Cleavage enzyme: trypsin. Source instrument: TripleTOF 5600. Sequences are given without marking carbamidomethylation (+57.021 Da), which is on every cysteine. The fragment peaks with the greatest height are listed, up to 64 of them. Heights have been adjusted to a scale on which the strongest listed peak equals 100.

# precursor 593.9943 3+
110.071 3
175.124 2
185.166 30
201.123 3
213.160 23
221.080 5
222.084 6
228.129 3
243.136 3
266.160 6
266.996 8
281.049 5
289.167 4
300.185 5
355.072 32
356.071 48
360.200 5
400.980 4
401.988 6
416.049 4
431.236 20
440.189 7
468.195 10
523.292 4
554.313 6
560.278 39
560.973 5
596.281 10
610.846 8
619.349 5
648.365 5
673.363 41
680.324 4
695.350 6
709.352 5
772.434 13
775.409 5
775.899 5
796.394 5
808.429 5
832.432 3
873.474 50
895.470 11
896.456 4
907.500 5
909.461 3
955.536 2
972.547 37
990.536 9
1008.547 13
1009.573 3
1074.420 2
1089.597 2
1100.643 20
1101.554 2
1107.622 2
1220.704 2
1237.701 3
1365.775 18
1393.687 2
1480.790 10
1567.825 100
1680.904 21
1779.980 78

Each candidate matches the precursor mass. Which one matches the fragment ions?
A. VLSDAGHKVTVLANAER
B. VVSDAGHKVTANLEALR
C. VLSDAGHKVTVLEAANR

VLSDAGHKVTVLEAANR, listed as C. Totals of matched b and y ions: 21 for A, 1 for B and 23 for C.

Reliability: very high, 99%
Marked peaks: 110.071 = imm H, 185.166 = a2, 201.123 = LS internal, 213.160 = b2, 243.136 = LE internal, 266.160 = HK internal, 289.167 = y2, 360.200 = y3, 431.236 = y4, 554.313 = b11^2+, 560.278 = y5, 560.973 = y16^3+, 610.846 = b12^2+, 619.349 = y11^2+, 673.363 = y6, 772.434 = y7, 775.409 = y15-18^2+, 775.899 = y15-17^2+, 808.429 = b8, 832.432 = y16-17^2+, 873.474 = y8, 907.500 = b9, 972.547 = y9, 990.536 = b10-18, 1008.547 = b10, 1089.597 = b11-18, 1100.643 = y10, 1107.622 = b11, 1220.704 = b12, 1237.701 = y11, 1365.775 = y13, 1480.790 = y14, 1567.825 = y15, 1680.904 = y16, 1779.980 = prec